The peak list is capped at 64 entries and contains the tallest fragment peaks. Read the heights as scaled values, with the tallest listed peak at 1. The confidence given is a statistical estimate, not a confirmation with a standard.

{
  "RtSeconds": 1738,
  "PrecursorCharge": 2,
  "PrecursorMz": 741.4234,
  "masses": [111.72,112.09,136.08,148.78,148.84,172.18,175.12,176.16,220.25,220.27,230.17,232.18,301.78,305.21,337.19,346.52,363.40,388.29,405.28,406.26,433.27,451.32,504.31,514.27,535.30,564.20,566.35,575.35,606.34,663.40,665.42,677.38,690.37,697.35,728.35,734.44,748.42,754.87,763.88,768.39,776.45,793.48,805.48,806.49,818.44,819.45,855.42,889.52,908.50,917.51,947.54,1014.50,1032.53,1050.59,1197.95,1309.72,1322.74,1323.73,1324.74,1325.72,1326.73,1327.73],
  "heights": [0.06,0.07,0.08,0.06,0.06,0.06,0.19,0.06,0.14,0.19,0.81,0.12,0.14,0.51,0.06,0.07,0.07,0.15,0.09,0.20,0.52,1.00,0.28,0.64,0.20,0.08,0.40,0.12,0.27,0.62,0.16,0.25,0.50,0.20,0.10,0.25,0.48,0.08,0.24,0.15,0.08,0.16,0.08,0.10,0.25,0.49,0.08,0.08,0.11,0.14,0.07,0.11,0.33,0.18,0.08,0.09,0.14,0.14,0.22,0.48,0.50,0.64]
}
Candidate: [TMTpro]-TEAAAAPDK[TMTpro]
Confidence: very high, 99%
Modified residues: a TMTpro tag on the N-terminus and a TMTpro tag on K9
Chemical formula: C52[13C]14H110N12[15N]4O21
Calculated mass: 1480.8383 Da
Mass error: -4.1 ppm
Share of listed intensity explained: 34%
Cleavages seen: 8 of 8
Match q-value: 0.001
Residues the ladder does not order: none
Interpreted peaks: 451.32: y1+, 566.35: y2+, 663.40: y3+, 734.44: y4+, 805.48: y5+, 947.54: y7+, 406.26: b1+, 535.30: b2+, 606.34: b3+, 677.38: b4+, 748.42: b5+, 819.45: b6+, 305.21: intact tag

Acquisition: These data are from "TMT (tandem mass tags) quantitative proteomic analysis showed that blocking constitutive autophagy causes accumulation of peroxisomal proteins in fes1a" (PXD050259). In terms of species, the sample is from Arabidopsis thaliana. Recorded for this sample: material: seedlings; medium: MS solid medium. Cleaved with trypsin. Instrument and fragmentation method: Q Exactive HF, HCD.